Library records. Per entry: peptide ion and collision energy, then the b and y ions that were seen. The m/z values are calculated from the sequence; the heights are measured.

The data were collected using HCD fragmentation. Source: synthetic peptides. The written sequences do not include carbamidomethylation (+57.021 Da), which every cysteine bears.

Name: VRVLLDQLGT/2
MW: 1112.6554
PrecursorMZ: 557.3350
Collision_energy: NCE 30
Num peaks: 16
120.066 15 y1+
177.087 18 y2+
256.177 2 b2+
290.171 4 y3+
291.210 1 b5++
348.724 9 b6++
355.245 2 b3+
412.753 16 b7++
468.329 14 b4+
469.295 2 b8++
497.806 2 b9++
581.413 21 b5+
696.440 35 b6+
824.499 100 b7+
937.583 41 b8+
994.604 12 b9+

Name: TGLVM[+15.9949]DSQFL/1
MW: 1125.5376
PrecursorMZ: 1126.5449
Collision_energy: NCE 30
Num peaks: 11
132.102 7 y1+
159.076 8 b2+
272.160 100 b3+
279.170 9 y2+
371.229 49 b4+
518.264 37 b5+
633.291 55 b6+
720.323 25 b7+
848.382 29 b8+
855.392 10 y7+
995.450 15 b9+

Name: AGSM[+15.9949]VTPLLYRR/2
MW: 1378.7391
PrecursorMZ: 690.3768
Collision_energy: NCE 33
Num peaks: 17
129.066 7 b2+
175.119 100 y1+
216.098 18 b3+
331.220 7 y2+
363.133 21 b4+
409.256 49 y6++
459.780 13 y7++
462.202 11 b5+
494.283 12 y3+
509.314 15 y8++
582.832 11 y9++
626.348 16 y10++
654.858 8 y11++
817.504 72 y6+
918.552 41 y7+
1017.620 13 y8+
1205.635 11 b11+

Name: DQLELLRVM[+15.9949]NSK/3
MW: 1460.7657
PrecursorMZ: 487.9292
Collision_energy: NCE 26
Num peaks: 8
244.093 28 b2+
357.177 3 b3+
375.700 6 y6++
432.242 12 y7++
488.784 21 y8++
553.305 48 y9++
594.292 1 y5+
609.847 100 y10++

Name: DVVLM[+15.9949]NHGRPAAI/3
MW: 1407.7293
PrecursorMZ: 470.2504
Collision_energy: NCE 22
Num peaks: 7
132.102 3 y1+
215.103 19 b2+
314.171 3 b3+
491.748 6 y9++
548.290 28 y10++
597.824 100 y11++
639.325 2 b12++

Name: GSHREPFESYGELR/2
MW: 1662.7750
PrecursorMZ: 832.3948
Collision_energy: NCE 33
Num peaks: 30
175.119 58 y1+
282.120 10 b3+
288.203 100 y2+
417.246 2 y3+
438.221 26 b4+
470.717 3 b8++
474.267 5 y4+
514.233 7 b9++
567.263 34 b5+
595.765 4 b10++
624.276 13 b11++
637.330 5 y5+
664.316 2 b6+
688.797 23 b12++
691.839 11 y11++
724.362 40 y6+
745.339 8 b13++
760.368 13 y12++
803.884 2 y13++
811.385 18 b7+
853.405 6 y7+
940.427 30 b8+
1000.473 5 y8+
1027.459 4 b9+
1097.526 88 y9+
1190.522 9 b10+
1226.569 39 y10+
1247.544 8 b11+
1376.587 57 b12+
1489.671 12 b13+

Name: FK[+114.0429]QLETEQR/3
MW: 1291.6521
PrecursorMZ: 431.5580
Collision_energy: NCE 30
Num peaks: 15
175.119 21 y1+
259.640 2 b3++
267.138 4 y4++
303.178 46 y2+
380.703 2 b5++
390.214 13 b2+
432.220 40 y3+
518.272 22 b3+
533.268 100 y4+
573.299 3 y8++
631.356 8 b4+
662.310 40 y5+
760.399 2 b5+
775.394 14 y6+
903.453 10 y7+

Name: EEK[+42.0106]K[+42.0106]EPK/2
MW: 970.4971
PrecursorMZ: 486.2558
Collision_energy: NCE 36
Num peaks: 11
147.113 20 y1+
244.166 100 y2+
259.092 1 b2+
272.160 4 y4++
300.155 14 b4++
357.213 9 y5++
373.208 8 y3+
429.198 3 b3+
543.314 33 y4+
713.419 16 y5+
842.462 2 y6+

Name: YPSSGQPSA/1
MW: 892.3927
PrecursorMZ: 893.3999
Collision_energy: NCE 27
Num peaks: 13
177.087 2 y2+
261.123 6 b2+
274.140 29 y3+
348.155 3 b3+
402.198 3 y4+
435.187 4 b4+
492.209 4 b5+
546.252 2 y6+
620.267 100 b6+
633.284 3 y7+
717.320 4 b7+
730.337 15 y8+
804.352 6 b8+

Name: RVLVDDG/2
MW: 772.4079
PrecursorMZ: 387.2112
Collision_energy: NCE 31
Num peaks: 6
191.066 33 y2+
256.177 30 b2+
369.261 98 b3+
468.329 58 b4+
583.356 100 b5+
698.383 25 b6+